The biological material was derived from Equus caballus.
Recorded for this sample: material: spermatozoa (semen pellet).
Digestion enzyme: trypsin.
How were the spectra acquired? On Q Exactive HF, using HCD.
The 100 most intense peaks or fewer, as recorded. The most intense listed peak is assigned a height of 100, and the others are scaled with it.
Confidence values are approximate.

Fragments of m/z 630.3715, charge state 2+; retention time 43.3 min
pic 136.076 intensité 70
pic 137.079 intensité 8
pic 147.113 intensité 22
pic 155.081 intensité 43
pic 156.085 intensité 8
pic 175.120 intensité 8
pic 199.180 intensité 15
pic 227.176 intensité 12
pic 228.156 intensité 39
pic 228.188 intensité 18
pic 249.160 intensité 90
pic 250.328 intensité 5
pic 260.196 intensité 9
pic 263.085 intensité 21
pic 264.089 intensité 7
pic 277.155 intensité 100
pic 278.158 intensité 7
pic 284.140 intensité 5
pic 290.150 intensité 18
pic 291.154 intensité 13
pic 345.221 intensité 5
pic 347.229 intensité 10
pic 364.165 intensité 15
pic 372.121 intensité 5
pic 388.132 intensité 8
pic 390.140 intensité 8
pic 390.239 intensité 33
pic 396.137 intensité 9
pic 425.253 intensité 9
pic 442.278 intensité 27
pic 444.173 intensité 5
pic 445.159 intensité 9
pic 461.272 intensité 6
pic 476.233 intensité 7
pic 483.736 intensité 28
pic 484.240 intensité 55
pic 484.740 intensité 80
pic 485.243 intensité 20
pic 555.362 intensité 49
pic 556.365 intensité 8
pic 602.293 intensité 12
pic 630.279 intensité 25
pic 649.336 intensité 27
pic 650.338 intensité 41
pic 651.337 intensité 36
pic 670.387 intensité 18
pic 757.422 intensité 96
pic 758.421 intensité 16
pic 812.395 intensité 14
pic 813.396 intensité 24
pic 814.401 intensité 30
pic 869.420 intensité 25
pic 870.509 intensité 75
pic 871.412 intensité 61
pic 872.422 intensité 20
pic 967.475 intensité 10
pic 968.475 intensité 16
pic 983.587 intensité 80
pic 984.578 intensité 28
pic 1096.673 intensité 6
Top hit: YLLLSDLPGIR
Conf.: 0.99
Could also be: none in contention
Chemical formula: C59H98N14O16 | Theoretical neutral mass: 1258.7285 Da | Bond coverage: 9 of 10 | Source protein: Distal membrane arm assembly component 2 like (DMAC2L, A0A9L0S894) | Protein's organism: Equus caballus | Observed mass: 1258.728 Da
Identified fragments: 175.120 [y(1)]; 345.221 [y(3)]; 442.278 [y(4)]; 555.362 [y(5)]; 670.387 [y(6)]; 757.422 [y(7)]; 870.509 [y(8)]; 983.587 [y(9)]; 1096.673 [y(10)]; 277.155 [b(2)]; 390.239 [b(3)]; 425.253 [y(4)-NH3]; 249.160 [a(2)]; 155.081 [int PG]; 199.180 [int LL-CO]; 227.176 [int LL]; 136.076 [Imm-Y]; 137.079 [Imm-Y iso1]; 156.085 [int PG iso1]; 278.158 [b(2) iso1]; 556.365 [y(5) iso1]; 758.421 [y(7) iso1]